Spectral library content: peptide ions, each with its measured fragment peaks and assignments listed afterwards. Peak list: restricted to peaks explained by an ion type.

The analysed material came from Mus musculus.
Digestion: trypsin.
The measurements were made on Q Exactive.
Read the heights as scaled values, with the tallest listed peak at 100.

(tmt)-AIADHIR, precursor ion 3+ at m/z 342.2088
110.072 (99) = Imm-H
112.087 (9) = Imm-R-NH3
158.093 (17) = y1-NH3
175.119 (81) = y1
213.135 (34) = y3(2+)
223.156 (11) = internal HI-CO
225.098 (3) = internal DH-CO
230.170 (85) = whole tag
251.151 (9) = internal HI
253.093 (16) = internal DH
261.643 (4) = y4-H2O(2+)
270.649 (6) = y4(2+)
271.176 (9) = y2-NH3
273.213 (25) = a1
288.203 (63) = y2
301.207 (100) = b1
324.132 (5) = internal ADH
336.205 (20) = precursor-H2O(3+)
366.177 (3) = internal DHI
386.297 (21) = a2
408.236 (5) = y3-NH3
414.292 (65) = b2
425.262 (52) = y3
457.333 (4) = a3
485.328 (21) = b3
522.277 (4) = y4-H2O
523.267 (3) = y4-NH3
540.288 (20) = y4
593.315 (7) = y5-H2O
600.356 (41) = b4
611.325 (15) = y5
Confidence: 99%

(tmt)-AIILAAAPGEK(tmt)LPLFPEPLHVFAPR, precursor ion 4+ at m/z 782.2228
110.072 (43) = Imm-H
120.081 (22) = Imm-F
227.102 (15) = internal PE
230.170 (43) = whole tag
237.133 (12) = internal HV
358.214 (15) = internal PLF
363.705 (41) = y6(2+)
414.292 (22) = b2
468.775 (53) = y8(2+)
490.278 (62) = y4
527.376 (69) = b3
581.822 (20) = y10(2+)
589.345 (45) = y5
640.461 (100) = b4
711.498 (91) = b5
726.405 (54) = y6
754.465 (43) = internal PGEK(tmt)L
804.015 (54) = b12(2+)
804.513 (61) = b12(2+)+i
853.573 (79) = b7
909.086 (66) = b14(2+)
936.539 (87) = y8
982.615 (54) = b15(2+)
1137.156 (48) = y18(2+)
1162.638 (97) = y10
1172.675 (15) = y19(2+)
Confidence: 99%

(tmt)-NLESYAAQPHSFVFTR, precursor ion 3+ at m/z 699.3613
101.071 (18) = Imm-Q
110.072 (58) = Imm-H
120.081 (25) = Imm-F
136.076 (74) = Imm-Y
175.119 (40) = y1
207.124 (12) = internal PH-CO
230.170 (100) = whole tag
235.120 (27) = internal PH
344.214 (11) = b1
447.238 (16) = y7(2+)
457.299 (12) = b2
495.761 (17) = y8(2+)
586.340 (23) = b3
655.363 (26) = b4-H2O
669.370 (22) = y5
673.373 (52) = b4
756.405 (57) = y6
808.444 (11) = a5
818.428 (12) = b5-H2O
836.435 (50) = b5
893.458 (21) = y7
907.471 (48) = b6
978.512 (40) = b7
990.516 (92) = y8
1106.571 (28) = b8
Confidence: 99%

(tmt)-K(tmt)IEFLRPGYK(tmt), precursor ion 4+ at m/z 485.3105
120.081 (45) = Imm-F
136.076 (17) = Imm-Y
230.170 (100) = whole tag
294.219 (19) = b1(2+)
347.210 (12) = y4(2+)
376.276 (68) = y1
415.281 (34) = b3(2+)
415.942 (17) = b6(3+)
416.278 (17) = b6(3+)+i
488.815 (27) = b4(2+)
539.341 (12) = y2
545.358 (16) = b5(2+)
555.338 (13) = y7(2+)
596.364 (28) = y3
614.896 (23) = b6-NH3(2+)
691.932 (8) = b8-NH3(2+)
693.414 (48) = y4
Confidence: 99%

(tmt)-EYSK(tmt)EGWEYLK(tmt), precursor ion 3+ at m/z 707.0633
136.076 (10) = Imm-Y
230.170 (100) = whole tag
331.219 (7) = a1
359.212 (16) = b1
376.276 (64) = y1
489.363 (17) = y2
522.274 (6) = b2
548.302 (16) = b5(2+)
576.817 (8) = b6(2+)
652.423 (21) = y3
669.857 (10) = b7(2+)
701.055 (19) = precursor-H2O(3+)
701.391 (30) = precursor-NH3(3+)
734.377 (20) = b8(2+)
781.469 (12) = y4
799.453 (7) = y9(2+)
815.910 (10) = b9(2+)
872.457 (9) = b10(2+)
880.984 (12) = y10(2+)
1024.556 (9) = y6
Confidence: 99%